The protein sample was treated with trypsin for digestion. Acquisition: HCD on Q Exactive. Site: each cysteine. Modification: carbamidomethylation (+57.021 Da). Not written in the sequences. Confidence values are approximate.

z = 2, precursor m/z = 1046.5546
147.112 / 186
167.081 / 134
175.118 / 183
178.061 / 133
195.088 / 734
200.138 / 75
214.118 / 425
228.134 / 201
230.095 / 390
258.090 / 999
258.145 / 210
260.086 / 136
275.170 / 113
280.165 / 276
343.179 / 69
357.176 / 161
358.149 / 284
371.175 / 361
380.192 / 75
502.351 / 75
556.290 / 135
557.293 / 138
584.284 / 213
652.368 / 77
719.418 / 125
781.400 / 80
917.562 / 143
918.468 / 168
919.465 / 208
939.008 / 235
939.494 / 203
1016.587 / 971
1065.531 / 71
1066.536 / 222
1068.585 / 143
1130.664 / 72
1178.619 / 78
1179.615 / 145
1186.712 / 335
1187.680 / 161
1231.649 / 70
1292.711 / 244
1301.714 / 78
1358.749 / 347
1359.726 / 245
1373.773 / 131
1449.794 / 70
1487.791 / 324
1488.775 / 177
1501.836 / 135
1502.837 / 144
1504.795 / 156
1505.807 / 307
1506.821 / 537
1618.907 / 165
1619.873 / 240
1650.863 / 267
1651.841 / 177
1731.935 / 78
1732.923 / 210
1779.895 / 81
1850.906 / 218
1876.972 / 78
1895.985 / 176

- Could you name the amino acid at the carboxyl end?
  R, arginine.

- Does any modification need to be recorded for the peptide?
  No, nothing to report.

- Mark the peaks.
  {"175.12": "y1+", "719.42": "y7+", "1016.59": "y10+", "1186.71": "y12+", "1301.71": "y13+", "1358.75": "y14+", "1487.79": "y15+", "1650.86": "y16+", "1779.90": "y17+", "1850.91": "y18+", "228.13": "int(VAG)"}

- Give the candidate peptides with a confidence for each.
  IKAEYEGDGIPTVFVAVAGR
Reliability: 99%
Also possible: n/a

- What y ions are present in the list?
  y1, y7, y10, y12, y13, y14, y15, y16, y17 and y18.